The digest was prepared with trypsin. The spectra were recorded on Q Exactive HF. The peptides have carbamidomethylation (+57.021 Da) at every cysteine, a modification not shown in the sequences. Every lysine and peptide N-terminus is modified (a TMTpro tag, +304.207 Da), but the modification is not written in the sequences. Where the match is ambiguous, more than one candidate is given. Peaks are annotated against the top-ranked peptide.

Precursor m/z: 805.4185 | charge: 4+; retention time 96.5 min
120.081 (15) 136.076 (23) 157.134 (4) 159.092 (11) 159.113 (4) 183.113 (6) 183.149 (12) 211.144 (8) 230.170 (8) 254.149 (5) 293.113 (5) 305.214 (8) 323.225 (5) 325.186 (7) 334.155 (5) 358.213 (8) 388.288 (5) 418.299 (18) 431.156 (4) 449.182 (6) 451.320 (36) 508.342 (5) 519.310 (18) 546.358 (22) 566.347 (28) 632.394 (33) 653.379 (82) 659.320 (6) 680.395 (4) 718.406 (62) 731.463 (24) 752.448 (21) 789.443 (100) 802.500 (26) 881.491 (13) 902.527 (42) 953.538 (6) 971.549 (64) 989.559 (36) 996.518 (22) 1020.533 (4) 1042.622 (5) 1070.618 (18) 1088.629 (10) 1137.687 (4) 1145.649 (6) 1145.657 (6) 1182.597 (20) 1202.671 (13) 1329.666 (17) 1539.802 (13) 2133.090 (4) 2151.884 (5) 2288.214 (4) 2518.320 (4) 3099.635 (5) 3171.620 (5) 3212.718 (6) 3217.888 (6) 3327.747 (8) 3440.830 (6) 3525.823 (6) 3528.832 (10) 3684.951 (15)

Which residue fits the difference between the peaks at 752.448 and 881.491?
The spacing comes out at 129.043. That corresponds to glutamate (E), residue mass 129.043.

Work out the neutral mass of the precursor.
3217.645 Da, from (m/z − 1.00728) × 4.

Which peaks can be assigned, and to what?
120.081 [Imm-F], 136.076 [Imm-Y], 159.092 [Imm-W], 183.149 [int PI-CO], 211.144 [int PI], 293.113 [int YE], 305.214 [tag ion], 325.186 [int NPI], 334.155 [int FW], 358.213 [int PIF], 418.299 [b1], 431.156 [int WDE], 449.182 [int FWD], 451.320 [y1], 546.358 [b2], 566.347 [y2], 653.379 [y3], 659.320 [int PIFWD], 718.406 [b4], 752.448 [y4], 789.443 [b5], 881.491 [y5], 902.527 [b6], 971.549 [b7-H2O], 989.559 [b7], 996.518 [y6], 1070.618 [b8-H2O], 1088.629 [b8], 1145.649 [b9], 1182.597 [y7], 1202.671 [b10], 1329.666 [y8], 1539.802 [y10]

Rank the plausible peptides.
  LQGDALSVGGYEANPIFWDEVSDK, 99%

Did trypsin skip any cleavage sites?
None present.

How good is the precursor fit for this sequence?
With a calculated m/z of 805.4180, the error comes to +0.6 ppm.